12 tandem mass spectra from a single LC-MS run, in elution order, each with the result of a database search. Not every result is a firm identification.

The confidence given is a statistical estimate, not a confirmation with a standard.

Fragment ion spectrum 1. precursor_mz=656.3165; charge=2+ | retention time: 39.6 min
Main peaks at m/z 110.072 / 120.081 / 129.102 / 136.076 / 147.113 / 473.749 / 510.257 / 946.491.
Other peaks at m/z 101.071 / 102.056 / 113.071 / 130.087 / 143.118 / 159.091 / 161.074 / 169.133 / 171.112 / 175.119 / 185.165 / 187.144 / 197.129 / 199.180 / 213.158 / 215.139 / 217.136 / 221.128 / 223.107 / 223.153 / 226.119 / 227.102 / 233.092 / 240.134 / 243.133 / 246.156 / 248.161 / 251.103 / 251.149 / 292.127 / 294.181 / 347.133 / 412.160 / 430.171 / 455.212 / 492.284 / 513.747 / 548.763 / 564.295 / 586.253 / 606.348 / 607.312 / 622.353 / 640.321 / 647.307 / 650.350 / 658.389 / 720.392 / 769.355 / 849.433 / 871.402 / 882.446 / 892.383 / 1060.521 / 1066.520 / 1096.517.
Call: YSNPELDMITK via the M+1 peak
Conf.: firm, 99%
Close rivals: nothing close
Theoretical neutral mass: 1309.6224 Da
Protein: Epidermal growth factor receptor substrate 15-like 1 (PSYICH_LOCUS3983, A0A9P0GAJ0)
Order taken from the database: Y1-S2, M8-I9
Peaks accounted for: 147.113: y1, 248.161: y2, 492.284: y4, 607.312: y5, 720.392: y6, 849.433: y7, 946.491: y8, 473.749: y8++, 251.103: b2, 129.102: y1-H2O, 130.087: y1-NH3, 233.092: b2-H2O, 347.133: b3-H2O, 223.107: a2, 647.307: precursor-NH3++, 455.212: internal PELD, 586.253: internal PELDM, 102.056: imm E, 136.076: imm Y

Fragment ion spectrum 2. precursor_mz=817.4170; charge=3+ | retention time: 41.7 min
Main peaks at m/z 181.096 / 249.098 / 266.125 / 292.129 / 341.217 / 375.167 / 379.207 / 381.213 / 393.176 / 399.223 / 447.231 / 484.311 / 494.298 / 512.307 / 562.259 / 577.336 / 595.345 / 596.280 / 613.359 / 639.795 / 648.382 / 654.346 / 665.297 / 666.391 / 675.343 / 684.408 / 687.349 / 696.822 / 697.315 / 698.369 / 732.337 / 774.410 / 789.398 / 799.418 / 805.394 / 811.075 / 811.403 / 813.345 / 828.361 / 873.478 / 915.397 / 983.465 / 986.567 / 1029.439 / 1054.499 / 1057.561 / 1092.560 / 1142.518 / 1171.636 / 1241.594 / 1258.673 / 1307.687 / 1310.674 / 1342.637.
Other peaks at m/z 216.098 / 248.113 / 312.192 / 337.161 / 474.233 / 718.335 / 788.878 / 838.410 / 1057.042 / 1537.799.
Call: HQAFEAEVAAHSNAIVVLDNTGR via the M+1 peak
Conf.: firm, 99%
Close rivals: nothing close
Theoretical neutral mass: 2448.2146 Da
Protein: Spectrin alpha chain (PSYICH_LOCUS6512, A0A9P0G8J2)
Order taken from the database: H1-Q2, F4-E7, N20-R23
Peaks accounted for: 447.231: y4, 562.259: y5, 675.343: y6, 774.410: y7, 873.478: y8, 986.567: y9, 1171.636: y11, 1258.673: y12, 698.369: y13++, 1537.799: y15, 1057.042: y20++, 1092.560: y21++, 266.125: b2, 337.161: b3, 813.345: b7, 983.465: b9, 1054.499: b10, 596.280: b11++, 639.795: b12++, 696.822: b13++, 732.337: b14++, 788.878: b15++, 838.410: b16++, 248.113: b2-H2O, 249.098: b2-NH3, 811.075: precursor-H2O+++, 811.403: precursor-NH3+++, 216.098: internal NT, 379.207: internal VAAH

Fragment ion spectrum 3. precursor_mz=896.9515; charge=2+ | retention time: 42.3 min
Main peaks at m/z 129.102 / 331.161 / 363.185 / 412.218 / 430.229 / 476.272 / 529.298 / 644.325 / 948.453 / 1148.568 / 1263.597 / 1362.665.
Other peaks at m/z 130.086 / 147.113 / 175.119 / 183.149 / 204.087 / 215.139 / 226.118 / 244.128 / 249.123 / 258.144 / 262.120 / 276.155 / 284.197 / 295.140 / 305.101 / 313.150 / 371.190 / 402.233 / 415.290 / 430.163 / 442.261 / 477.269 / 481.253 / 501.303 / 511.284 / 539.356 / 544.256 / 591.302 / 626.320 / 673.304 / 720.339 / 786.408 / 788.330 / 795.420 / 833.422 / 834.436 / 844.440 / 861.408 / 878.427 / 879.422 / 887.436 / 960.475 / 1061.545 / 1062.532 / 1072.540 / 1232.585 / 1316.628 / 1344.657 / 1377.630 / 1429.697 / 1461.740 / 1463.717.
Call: SDKVVDSIDIEDISEK via the M+1 peak
Conf.: firm, 99%
Close rivals: nothing close
Theoretical neutral mass: 1790.8786 Da
Protein: CDGSH iron-sulfur domain-containing protein 2 homologue (PSYICH_LOCUS2289, A0A9P0CHN1)
Order taken from the database: S1-D2
Peaks accounted for: 147.113: y1, 276.155: y2, 363.185: y3, 476.272: y4, 591.302: y5, 720.339: y6, 833.422: y7, 948.453: y8, 1061.545: y9, 1148.568: y10, 1263.597: y11, 1362.665: y12, 1461.740: y13, 795.420: y14++, 331.161: b3, 430.229: b4, 529.298: b5, 644.325: b6, 844.440: b8, 1072.540: b10, 1316.628: b12, 1429.697: b13, 129.102: y1-H2O, 130.086: y1-NH3, 258.144: y2-H2O, 1344.657: y12-H2O, 786.408: y14-H2O++, 313.150: b3-H2O, 412.218: b4-H2O, 511.284: b5-H2O, 626.320: b6-H2O, 402.233: a4, 501.303: a5, 887.436: precursor-H2O++, 244.128: internal DK

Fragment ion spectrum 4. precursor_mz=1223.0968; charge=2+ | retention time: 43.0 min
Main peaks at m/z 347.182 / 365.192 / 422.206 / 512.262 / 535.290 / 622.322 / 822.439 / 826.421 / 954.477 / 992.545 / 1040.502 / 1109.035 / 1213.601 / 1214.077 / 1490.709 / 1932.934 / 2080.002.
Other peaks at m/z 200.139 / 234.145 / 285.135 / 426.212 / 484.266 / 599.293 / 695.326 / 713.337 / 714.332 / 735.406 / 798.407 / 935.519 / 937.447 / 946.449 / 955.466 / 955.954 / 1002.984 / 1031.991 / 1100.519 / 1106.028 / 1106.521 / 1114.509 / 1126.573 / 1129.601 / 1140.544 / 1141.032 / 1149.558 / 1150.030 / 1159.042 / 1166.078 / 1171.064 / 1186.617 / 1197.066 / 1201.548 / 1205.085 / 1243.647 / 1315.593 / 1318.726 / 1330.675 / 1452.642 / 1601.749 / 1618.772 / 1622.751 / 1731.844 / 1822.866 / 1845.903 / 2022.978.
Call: NLHFSNLQC(cam)SGGHGLSLSIGMSK via the M+1 peak
Conf.: firm, 99%
Close rivals: nothing close
Theoretical neutral mass: 2443.1736 Da
Order taken from the database: N1-L2, S22-K23
Peaks accounted for: 234.145: y2, 422.206: y4, 535.290: y5, 622.322: y6, 735.406: y7, 822.439: y8, 935.519: y9, 992.545: y10, 1129.601: y11, 1186.617: y12, 1243.647: y13, 1330.675: y14, 1490.709: y15, 1618.772: y16, 1731.844: y17, 1845.903: y18, 1932.934: y19, 1109.035: y21++, 365.192: b3, 512.262: b4, 599.293: b5, 713.337: b6, 826.421: b7, 954.477: b8, 1114.509: b9, 1201.548: b10, 1315.593: b12, 1452.642: b13, 1622.751: b15, 1822.866: b17, 2022.978: b19, 2080.002: b20, 1040.502: b20++, 1106.028: b21++, 1601.749: y16-NH3, 1100.519: y21-NH3++, 347.182: b3-H2O, 695.326: b6-H2O, 937.447: b8-NH3, 946.449: b18-H2O++, 1002.984: b19-H2O++, 1031.991: b20-NH3++, 1140.544: b22-H2O++, 1141.032: b22-NH3++, 200.139: a2, 484.266: a4, 1214.077: precursor-NH3++, 285.135: internal HF, 1106.521: b21++ isotope

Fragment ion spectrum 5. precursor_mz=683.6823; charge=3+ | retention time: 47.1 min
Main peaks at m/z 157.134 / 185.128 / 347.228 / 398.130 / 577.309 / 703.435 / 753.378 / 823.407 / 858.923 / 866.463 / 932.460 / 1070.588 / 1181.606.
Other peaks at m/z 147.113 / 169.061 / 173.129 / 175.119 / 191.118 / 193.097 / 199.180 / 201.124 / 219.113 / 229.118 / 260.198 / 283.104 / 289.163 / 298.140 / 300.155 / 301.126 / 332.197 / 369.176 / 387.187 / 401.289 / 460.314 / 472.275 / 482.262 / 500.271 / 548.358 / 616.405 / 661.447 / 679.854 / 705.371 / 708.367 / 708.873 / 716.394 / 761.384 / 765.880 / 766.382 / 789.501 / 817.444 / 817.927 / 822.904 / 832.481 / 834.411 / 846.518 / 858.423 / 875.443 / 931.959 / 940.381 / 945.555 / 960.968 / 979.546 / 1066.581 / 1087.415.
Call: ALFANDGC(cam)KPGVTAEDLIR via the M+2 peak
Conf.: firm, 99%
Close rivals: nothing close
Theoretical neutral mass: 2046.0204 Da
Protein: Talin-2 (PSYICH_LOCUS14856, A0A9P0D632)
Order taken from the database: A1-L2, C8-K9, P10-V12, A14-D16
Peaks accounted for: 175.119: y1, 401.289: y3, 716.394: y6, 817.444: y7, 1070.588: y10, 679.854: y12++, 708.367: y13++, 765.880: y14++, 822.904: y15++, 858.423: y16++, 931.959: y17++, 185.128: b2, 332.197: b3, 157.134: a2, 708.873: y13++ isotope, 766.382: y14++ isotope, 823.407: y15++ isotope, 858.923: y16++ isotope, 932.460: y17++ isotope

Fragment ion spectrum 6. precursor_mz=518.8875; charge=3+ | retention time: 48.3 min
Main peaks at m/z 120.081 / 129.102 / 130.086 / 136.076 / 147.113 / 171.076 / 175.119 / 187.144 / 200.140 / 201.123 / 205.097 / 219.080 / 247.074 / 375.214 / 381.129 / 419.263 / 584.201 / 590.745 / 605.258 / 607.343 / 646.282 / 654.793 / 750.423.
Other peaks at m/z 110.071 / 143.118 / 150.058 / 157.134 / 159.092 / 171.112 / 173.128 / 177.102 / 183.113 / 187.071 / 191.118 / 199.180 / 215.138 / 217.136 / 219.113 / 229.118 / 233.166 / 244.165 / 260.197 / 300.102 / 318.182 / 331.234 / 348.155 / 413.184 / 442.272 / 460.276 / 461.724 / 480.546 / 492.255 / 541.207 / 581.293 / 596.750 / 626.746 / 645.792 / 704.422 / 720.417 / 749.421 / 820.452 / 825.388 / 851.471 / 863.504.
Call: not identified

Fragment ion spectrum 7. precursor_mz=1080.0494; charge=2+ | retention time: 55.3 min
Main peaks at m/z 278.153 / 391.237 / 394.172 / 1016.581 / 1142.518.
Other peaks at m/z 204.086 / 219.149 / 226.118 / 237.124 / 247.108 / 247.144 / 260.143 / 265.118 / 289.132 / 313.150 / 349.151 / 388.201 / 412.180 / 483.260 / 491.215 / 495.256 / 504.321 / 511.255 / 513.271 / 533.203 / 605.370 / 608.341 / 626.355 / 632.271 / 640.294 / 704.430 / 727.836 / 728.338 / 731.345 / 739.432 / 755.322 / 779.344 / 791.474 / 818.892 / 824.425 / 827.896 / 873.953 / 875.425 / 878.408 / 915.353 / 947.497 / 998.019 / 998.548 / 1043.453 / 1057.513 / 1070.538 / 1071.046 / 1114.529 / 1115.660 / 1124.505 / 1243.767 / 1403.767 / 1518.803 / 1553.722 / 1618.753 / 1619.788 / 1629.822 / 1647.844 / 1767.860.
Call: YTFVEDC(cam)KVPQSVTILMK via the M+1 peak
Conf.: firm, 99%
Close rivals: nothing close
Theoretical neutral mass: 2157.0850 Da
Protein: Chaperonin (PSYICH_LOCUS12621, A0A9P0D070)
Order taken from the database: P10-Q11, M17-K18
Peaks accounted for: 278.153: y2, 391.237: y3, 504.321: y4, 605.370: y5, 704.430: y6, 791.474: y7, 1016.581: y9, 1115.660: y10, 1403.767: y12, 1518.803: y13, 1647.844: y14, 824.425: y14++, 873.953: y15++, 947.497: y16++, 998.019: y17++, 265.118: b2, 412.180: b3, 511.255: b4, 640.294: b5, 755.322: b6, 915.353: b7, 1043.453: b8, 1142.518: b9, 727.836: b12++, 1553.722: b13, 827.896: b14++, 1767.860: b15, 260.143: y2-H2O, 1629.822: y14-H2O, 247.108: b2-H2O, 394.172: b3-H2O, 1124.505: b9-H2O, 818.892: b14-H2O++, 875.425: b15-H2O++, 237.124: a2, 483.260: a4, 1114.529: a9, 1070.538: precursor-H2O++, 1071.046: precursor-NH3++, 219.149: internal FV-CO, 226.118: internal PQ, 247.144: internal FV, 289.132: internal C(cam)K, 313.150: internal PQS, 388.201: internal C(cam)KV, 491.215: internal FVED, 513.271: internal PQSVT, 533.203: internal EDC(cam)K, 626.355: internal PQSVTI, 728.338: b12++ isotope

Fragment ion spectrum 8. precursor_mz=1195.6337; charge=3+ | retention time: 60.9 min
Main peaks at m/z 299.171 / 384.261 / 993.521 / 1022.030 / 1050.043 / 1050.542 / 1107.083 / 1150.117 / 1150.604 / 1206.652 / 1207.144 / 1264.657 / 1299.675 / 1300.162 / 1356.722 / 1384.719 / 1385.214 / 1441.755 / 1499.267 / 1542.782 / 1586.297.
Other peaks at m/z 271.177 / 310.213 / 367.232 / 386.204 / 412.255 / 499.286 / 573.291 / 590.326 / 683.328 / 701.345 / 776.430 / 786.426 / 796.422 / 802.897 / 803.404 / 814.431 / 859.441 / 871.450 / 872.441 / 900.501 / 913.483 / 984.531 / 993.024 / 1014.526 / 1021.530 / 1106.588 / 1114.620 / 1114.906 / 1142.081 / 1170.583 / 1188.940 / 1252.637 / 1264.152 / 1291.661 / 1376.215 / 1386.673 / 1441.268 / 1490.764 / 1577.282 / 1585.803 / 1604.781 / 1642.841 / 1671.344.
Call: GALGLSSDLGLADISLGGPGLLGGTHTHTHSVSTINR via the M+3 peak
Conf.: firm, 99%
Close rivals: nothing close
Theoretical neutral mass: 3580.8598 Da
Protein: Uncharacterized protein (PSYICH_LOCUS4916, A0A9P0CI44)
Order taken from the database: G1-G4, S7-D8, P19-L21, T25-H26, T27-H28, S31-V32, S33-R37
Peaks accounted for: 590.326: y5, 776.430: y7, 913.483: y8, 1014.526: y9, 1252.637: y11, 1490.764: y13, 1604.781: y15, 802.897: y15++, 859.441: y16++, 993.024: y19++, 1021.530: y20++, 1050.043: y21++, 1106.588: y22++, 1150.117: y23++, 1206.652: y24++, 1264.152: y25++, 1299.675: y26++, 1384.719: y28++, 1441.268: y29++, 1585.803: y32++, 299.171: b4, 412.255: b5, 499.286: b6, 701.345: b8, 814.431: b9, 871.450: b10, 984.531: b11, 1170.583: b13, 573.291: y5-NH3, 1376.215: y28-NH3++, 1577.282: y32-NH3++, 683.328: b8-H2O, 796.422: b9-H2O, 1207.144: b27-H2O++, 271.177: a4, 384.261: a5, 1188.940: precursor-NH3+++, 803.404: y15++ isotope, 993.521: y19++ isotope, 1022.030: y20++ isotope, 1050.542: y21++ isotope, 1107.083: y22++ isotope, 1264.657: y25++ isotope, 1385.214: y28++ isotope, 1586.297: y32++ isotope

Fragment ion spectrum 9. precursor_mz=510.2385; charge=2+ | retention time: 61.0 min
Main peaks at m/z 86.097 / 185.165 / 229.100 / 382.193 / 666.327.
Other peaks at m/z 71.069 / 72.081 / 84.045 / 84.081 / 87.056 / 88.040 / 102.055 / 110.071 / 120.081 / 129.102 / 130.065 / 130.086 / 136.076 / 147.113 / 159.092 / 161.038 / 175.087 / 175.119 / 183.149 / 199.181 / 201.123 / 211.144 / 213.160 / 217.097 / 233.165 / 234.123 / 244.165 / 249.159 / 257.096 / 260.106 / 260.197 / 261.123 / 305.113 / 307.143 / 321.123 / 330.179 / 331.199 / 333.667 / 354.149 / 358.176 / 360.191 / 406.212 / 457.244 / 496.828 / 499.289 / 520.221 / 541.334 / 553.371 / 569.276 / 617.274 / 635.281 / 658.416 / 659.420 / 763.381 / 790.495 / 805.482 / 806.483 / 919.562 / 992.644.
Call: C(pyrocam)LPPYVC(cam)K
Conf.: fair, 75%
Close rivals: nothing close
Peaks accounted for: 147.113: y1, 307.143: y2, 406.212: y3, 569.276: y4, 666.327: y5, 333.667: y5++, 763.381: y6, 382.193: y6++, 257.096: b2, 354.149: b3, 129.102: y1-H2O, 130.086: y1-NH3, 229.100: a2, 183.149: internal LP-CO, 211.144: internal LP, 260.106: internal VC(cam), 261.123: internal PY, 358.176: internal PPY, 360.191: internal PYV, 457.244: internal PPYV, 520.221: internal PYVC(cam), 617.274: internal PPYVC(cam), 72.081: imm V, 84.081: imm K-NH3, 86.097: imm L/I, 136.076: imm Y

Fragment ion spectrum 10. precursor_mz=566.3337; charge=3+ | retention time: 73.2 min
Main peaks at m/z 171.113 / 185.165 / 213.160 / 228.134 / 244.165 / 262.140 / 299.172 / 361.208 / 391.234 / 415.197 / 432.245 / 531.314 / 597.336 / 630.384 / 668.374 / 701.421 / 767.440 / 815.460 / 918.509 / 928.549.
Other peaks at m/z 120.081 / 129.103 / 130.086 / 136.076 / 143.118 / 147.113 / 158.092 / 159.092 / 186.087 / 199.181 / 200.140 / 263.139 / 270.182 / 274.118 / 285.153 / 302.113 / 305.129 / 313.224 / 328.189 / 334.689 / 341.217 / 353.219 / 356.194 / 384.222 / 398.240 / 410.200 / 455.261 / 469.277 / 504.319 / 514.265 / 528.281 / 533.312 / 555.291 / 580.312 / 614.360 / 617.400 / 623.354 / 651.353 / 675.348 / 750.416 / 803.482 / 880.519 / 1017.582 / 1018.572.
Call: LGGLQQAVLNAVVAVDK via the M+2 peak
Conf.: firm, 99%
Close rivals: nothing close
Theoretical neutral mass: 1693.9727 Da
Protein: Vinculin (PSYICH_LOCUS3225, A0A9P0G8R2)
Order taken from the database: L1-G2
Peaks accounted for: 147.113: y1, 262.140: y2, 361.208: y3, 432.245: y4, 531.314: y5, 630.384: y6, 701.421: y7, 815.460: y8, 928.549: y9, 171.113: b2, 228.134: b3, 341.217: b4, 469.277: b5, 597.336: b6, 668.374: b7, 767.440: b8, 880.519: b9, 129.103: y1-H2O, 130.086: y1-NH3, 580.312: b6-NH3, 750.416: b8-NH3, 143.118: a2, 200.140: a3, 313.224: a4, 158.092: internal NA-CO, 185.165: internal VL-CO, 186.087: internal NA, 213.160: internal VL, 270.182: internal AVV, 299.172: internal GLQ, 356.194: internal GGLQ, 384.222: internal NAVV, 398.240: internal AVLN

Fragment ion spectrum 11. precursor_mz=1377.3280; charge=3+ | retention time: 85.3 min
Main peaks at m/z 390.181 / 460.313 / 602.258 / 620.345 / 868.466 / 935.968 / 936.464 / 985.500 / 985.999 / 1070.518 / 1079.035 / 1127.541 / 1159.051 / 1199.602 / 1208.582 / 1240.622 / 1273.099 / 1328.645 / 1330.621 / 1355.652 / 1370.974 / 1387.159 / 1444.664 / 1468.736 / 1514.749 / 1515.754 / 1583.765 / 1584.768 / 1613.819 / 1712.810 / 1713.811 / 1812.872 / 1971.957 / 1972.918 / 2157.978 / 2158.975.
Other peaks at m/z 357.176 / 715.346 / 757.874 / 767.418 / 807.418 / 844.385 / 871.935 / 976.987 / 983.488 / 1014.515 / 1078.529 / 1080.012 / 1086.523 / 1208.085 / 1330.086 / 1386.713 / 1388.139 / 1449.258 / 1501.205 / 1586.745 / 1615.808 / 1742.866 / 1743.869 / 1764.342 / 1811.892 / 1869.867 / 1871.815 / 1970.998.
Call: TKC(cam)PDIENKIESVVEQ(deam)VGEC(cam)VEDIDLGSDTFC(cam)SLIK via the M+2 peak
Conf.: fair, 75%
Close rivals: TKC(cam)PDIENKIESVVEQVGEC(cam)VEDIDLGSDTFC(cam)SLIK via the M+3 peak [speculative, 10%]
Deamidation and a 13C precursor both add about 1 Da.
Protein: Uncharacterized protein (PSYICH_LOCUS2365, A0A9P0CK82)
Peaks accounted for (first sequence): 460.313: y4, 620.345: y5, 767.418: y6, 868.466: y7, 983.488: y8, 1070.518: y9, 1127.541: y10, 1240.622: y11, 1355.652: y12, 1468.736: y13, 1583.765: y14, 1712.810: y15, 1811.892: y16, 2157.978: y19, 1869.867: y33++, 390.181: b3, 602.258: b5, 715.346: b6, 844.385: b7, 1086.523: b9, 1199.602: b10, 1328.645: b11, 1514.749: b13, 757.874: b13++, 1613.819: b14, 807.418: b14++, 1742.866: b15, 871.935: b15++, 936.464: b16++, 1970.998: b17, 985.999: b17++, 1014.515: b18++, 1079.035: b19++, 1159.051: b20++, 1208.582: b21++, 1273.099: b22++, 1330.621: b23++, 1387.159: b24++, 1444.664: b25++, 1501.205: b26++, 1812.872: y32-NH3++, 976.987: b17-H2O++, 1370.974: precursor-NH3+++, 357.176: internal IEN, 1515.754: b13 isotope, 1584.768: y14 isotope, 1713.811: y15 isotope, 1743.869: b15 isotope, 2158.975: y19 isotope

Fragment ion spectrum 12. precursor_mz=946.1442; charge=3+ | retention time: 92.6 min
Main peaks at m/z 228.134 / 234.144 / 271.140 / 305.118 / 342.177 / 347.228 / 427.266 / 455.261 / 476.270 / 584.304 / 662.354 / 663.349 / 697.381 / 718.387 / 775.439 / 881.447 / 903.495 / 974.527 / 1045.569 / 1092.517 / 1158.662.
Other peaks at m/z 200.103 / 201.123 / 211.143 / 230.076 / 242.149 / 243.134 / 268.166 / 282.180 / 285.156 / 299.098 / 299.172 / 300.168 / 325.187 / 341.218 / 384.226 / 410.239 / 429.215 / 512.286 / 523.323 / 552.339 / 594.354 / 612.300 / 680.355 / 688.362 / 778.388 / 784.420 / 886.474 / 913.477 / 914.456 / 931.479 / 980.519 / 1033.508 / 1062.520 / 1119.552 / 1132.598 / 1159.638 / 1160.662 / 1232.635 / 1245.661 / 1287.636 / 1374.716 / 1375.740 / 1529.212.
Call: INNILESFMGINDSELAAQIWELSK via the M+1 peak
Conf.: good, 85%
Close rivals: INNILESFMGIN(deam)DSELAAQIWELSK [speculative, 10%]
Deamidation and a 13C precursor both add about 1 Da.
Theoretical neutral mass: 2834.4160 Da
Protein: PDZ domain-containing protein (PSYICH_LOCUS14204, A0A9P0DBZ0)
Order taken from the database: I1-N2, L5-E6, N12-D13, S14-E15, S24-K25
Peaks accounted for (first sequence): 234.144: y2, 347.228: y3, 476.270: y4, 662.354: y5, 775.439: y6, 903.495: y7, 974.527: y8, 1045.569: y9, 1158.662: y10, 1374.716: y12, 228.134: b2, 342.177: b3, 455.261: b4, 697.381: b6, 784.420: b7, 931.479: b8, 1062.520: b9, 1119.552: b10, 1232.635: b11, 886.474: y7-NH3, 680.355: b6-NH3, 913.477: b8-H2O, 914.456: b8-NH3, 427.266: a4, 200.103: internal AQ, 201.123: internal LS, 230.076: internal ND, 242.149: internal QI, 243.134: internal LE, 271.140: internal AAQ, 285.156: internal GIN, 300.168: internal IW, 341.218: internal NIL, 384.226: internal LAAQ, 429.215: internal IWE

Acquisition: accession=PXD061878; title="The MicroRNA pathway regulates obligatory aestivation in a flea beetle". Sample: Psylliodes chrysocephalus. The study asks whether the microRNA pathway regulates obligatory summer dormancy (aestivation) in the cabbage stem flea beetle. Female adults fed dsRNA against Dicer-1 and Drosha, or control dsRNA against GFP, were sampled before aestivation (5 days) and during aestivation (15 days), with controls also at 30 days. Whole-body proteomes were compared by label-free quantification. Sample conditions: material: whole body, adult females (pool of 4). Proteolysis was carried out with trypsin. Measured on Q Exactive (HCD).